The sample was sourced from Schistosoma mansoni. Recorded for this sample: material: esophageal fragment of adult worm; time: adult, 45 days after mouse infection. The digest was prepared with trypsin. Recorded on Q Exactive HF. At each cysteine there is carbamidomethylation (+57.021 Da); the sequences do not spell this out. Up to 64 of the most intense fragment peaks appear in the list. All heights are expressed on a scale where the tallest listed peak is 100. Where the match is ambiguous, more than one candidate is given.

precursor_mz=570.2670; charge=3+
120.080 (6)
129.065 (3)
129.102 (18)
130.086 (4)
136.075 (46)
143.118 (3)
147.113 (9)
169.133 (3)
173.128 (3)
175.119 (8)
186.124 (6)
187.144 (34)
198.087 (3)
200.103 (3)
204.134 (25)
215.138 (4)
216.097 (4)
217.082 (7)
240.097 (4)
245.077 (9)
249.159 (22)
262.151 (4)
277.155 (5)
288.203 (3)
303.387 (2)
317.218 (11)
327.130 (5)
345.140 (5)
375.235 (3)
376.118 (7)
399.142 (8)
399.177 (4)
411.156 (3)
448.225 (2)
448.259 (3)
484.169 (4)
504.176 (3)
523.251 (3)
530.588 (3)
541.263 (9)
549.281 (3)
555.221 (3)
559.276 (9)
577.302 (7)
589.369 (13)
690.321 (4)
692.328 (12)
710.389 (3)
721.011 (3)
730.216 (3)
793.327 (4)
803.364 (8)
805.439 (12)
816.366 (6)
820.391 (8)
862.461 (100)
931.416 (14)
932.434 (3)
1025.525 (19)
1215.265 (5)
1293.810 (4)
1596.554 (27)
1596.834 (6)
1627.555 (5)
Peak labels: 147.113: y1 +K, 204.134: y2 +G, 317.218: y3 +I, 448.259: y4 +M, 577.302: y5 +E, 692.328: y6 +D, 820.391: y7 +Q, 215.138: b2 +TL, 559.276: b5 +QSE, 690.321: b6 +M, 129.102: y1-H2O, 130.086: y1-NH3, 186.124: y2-H2O, 803.364: y7-NH3, 931.416: y8-NH3, 541.263: b5-H2O, 187.144: a2, 327.130: internal-QSE-H2O, 345.140: internal-QSE, 376.118: internal-DEM, 504.176: internal-QDEM
Suggested sequence: TLQSEMAQQDEMIGK
ID confidence: secure, 99%
PTMs: none
Theoretical neutral mass: 1707.7808 Da
Bonds covered: 10 of 14
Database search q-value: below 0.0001
Further peaks fit a co-eluting peptide: LYGSETLLSR (2+), giving 175.119: y1, 262.151: y2, 277.155: b2, 375.235: y3, 589.369: y5, 805.439: y7, 862.461: y8, 1025.525: y9